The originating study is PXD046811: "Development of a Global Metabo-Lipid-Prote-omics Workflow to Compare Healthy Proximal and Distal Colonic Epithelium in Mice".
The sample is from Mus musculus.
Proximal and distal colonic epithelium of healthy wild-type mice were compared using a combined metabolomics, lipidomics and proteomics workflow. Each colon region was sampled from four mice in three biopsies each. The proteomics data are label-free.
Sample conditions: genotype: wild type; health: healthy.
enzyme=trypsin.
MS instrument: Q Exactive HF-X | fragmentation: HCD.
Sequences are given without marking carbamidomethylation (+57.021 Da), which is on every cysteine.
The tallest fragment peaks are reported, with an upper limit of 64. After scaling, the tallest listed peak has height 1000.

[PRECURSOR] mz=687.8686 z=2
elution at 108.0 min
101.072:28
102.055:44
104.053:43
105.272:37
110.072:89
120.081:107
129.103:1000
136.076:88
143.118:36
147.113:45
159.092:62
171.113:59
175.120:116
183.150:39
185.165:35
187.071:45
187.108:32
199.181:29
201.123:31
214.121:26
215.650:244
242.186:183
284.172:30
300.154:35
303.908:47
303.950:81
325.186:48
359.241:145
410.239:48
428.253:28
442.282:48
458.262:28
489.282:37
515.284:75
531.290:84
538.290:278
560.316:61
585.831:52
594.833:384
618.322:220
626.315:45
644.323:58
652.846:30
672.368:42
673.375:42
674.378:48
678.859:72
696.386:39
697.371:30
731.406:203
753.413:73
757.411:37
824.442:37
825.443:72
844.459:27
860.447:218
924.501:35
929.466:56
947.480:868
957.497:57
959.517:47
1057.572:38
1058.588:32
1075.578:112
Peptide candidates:
- ADLKSEISGDLAR (confident)
Mods: none | Elemental formula: C57H99N17O22 | Calculated monoisotopic mass: 1373.7151 Da | Mass error: +5.5 ppm | Explained intensity: 54% | Bond coverage: 9 of 12 | Peptide ends: one end was not made by the enzyme
Labelled peaks: 102.055 imm(E); 175.120 y1+; 187.071 b2+; 201.123 int. IS; 242.186 int. LK; 300.154 b3+; 359.241 y3+; 410.239 b4-H2O+; 428.253 b4+; 458.262 int. LKSE; 515.284 b5+; 531.290 y5+; 538.290 y10++; 585.831 y11-H2O++; 594.833 y11++; 618.322 y6+; 626.315 b6-H2O+; 644.323 b6+; 678.859 p-H2O++; 731.406 y7+; 757.411 b7+; 860.447 y8+; 929.466 y9-H2O+; 947.480 y9+; 1057.572 y10-H2O+; 1075.578 y10+